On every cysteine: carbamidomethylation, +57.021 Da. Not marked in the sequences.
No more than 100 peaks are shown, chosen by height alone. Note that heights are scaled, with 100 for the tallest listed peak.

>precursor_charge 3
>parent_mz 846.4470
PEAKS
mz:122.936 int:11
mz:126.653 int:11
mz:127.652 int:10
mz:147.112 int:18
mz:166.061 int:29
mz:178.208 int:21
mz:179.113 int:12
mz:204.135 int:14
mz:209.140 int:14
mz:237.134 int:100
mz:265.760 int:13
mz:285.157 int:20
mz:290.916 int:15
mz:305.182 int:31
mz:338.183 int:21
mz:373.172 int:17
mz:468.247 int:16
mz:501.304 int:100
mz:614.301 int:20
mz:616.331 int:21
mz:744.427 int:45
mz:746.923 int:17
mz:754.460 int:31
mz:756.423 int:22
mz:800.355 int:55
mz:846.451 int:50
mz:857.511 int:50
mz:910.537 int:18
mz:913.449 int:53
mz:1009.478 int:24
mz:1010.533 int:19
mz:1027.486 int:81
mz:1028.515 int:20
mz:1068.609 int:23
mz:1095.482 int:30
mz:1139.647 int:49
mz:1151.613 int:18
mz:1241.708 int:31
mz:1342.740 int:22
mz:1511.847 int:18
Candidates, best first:
  VHTEFGEINPATGDVIIKDPVTGK 99%
Modified residues: none
Calculated monoisotopic mass: 2536.3173 Da
Precursor error: +0.7 ppm
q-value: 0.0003
Species: Trichoplusia ni
Neutral mass: 2536.319 Da
Order not fixed by the main ion series: V1-H2, E4-F5, G6-E7, P10-T12, G13-I16, P20-V21
Matched peaks: 501.304 = y5, 237.134 = b2, 1027.486 = b9, 800.355 = b7, 913.449 = b8, 846.451 = p^3, 857.511 = y8, 744.427 = y7, 1241.708 = y12, 305.182 = y3, 1009.478 = b9-H2O, 338.183 = b3, 616.331 = y6, 614.301 = b5, 147.112 = y1, 746.923 = y15-H2O^2, 373.172 = internal-TGDV, 209.140 = a2, 204.135 = y2

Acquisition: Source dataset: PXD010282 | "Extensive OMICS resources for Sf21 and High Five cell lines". The study's record names Spodoptera frugiperda and Trichoplusia ni. The sample: strain: High Five; material: cells; extract: tryptic peptides, high pH reversed-phase prefractionated; method: MaxQuant Andromeda peak list, HCD FTMS. Cleavage enzyme: trypsin. Fragments with a clear isotope pattern were recalculated as singly charged ions.